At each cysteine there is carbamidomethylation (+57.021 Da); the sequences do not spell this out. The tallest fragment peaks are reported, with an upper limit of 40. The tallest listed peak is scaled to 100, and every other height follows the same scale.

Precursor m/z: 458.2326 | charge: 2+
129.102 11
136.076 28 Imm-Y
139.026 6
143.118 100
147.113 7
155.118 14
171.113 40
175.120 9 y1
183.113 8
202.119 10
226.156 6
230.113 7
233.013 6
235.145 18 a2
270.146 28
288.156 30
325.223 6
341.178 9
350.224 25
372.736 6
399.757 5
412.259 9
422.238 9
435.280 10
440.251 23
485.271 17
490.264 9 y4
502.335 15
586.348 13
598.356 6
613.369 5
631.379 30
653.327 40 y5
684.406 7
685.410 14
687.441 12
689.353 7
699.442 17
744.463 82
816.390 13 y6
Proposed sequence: VYYESVR (0.95)
Molecular formula: C42H62N10O13
Theoretical neutral mass: 914.4498 Da
Precursor mass error: +0.9 ppm
Intensity explained: 16%
Bonds covered: 4 of 6
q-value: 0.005
Precursor neutral mass: 914.451 Da

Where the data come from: Digestion of the proteins employed trypsin. Spectra were recorded on LTQ Orbitrap Elite using HCD fragmentation.